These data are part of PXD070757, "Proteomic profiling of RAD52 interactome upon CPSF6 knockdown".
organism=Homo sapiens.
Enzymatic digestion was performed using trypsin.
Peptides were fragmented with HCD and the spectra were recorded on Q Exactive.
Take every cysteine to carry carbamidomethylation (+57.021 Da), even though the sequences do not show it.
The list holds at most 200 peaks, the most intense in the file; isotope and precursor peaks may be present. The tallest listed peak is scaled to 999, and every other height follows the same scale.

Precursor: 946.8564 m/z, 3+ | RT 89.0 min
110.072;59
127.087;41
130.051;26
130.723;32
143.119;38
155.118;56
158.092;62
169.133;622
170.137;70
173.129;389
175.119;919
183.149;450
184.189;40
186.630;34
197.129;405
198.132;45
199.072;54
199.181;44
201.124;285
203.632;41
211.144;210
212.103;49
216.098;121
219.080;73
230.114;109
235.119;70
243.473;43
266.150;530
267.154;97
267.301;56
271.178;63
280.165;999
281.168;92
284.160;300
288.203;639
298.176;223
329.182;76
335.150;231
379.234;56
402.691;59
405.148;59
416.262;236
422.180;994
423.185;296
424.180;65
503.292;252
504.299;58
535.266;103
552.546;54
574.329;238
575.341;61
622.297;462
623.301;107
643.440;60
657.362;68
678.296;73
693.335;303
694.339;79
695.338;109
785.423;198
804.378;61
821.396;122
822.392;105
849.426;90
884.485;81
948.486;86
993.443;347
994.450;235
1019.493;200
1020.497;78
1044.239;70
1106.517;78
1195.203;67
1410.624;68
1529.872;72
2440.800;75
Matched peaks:
110.072,H immonium
158.092,y1-NH3
173.129,a2
175.119,y1
201.124,b2
266.150,internal SPV-H2O
267.154,internal SPV-H2O 13C
271.178,y2-NH3
284.160,internal SPV
288.203,y2
329.182,internal ISQ
416.262,y3
503.292,y4
504.299,y4 13C
574.329,y5
785.423,y7-CH4SO
849.426,y7
884.485,y16-H2O(2+)
948.486,y8
Candidates, best first:
#1 SILTQPHLYSPVLISQLVQM[+15.9949]ASQLR [probable, 90%]
Mods: oxidation on M20 | Formula: C127H212N34O37S | Calculated mass: 2837.5473 Da | Precursor mass error: +0.0 ppm | Species: Homo sapiens | Neutral mass: 2837.547 Da | Stretches of unproven order: S1-I2, L3-L17, Q19-M20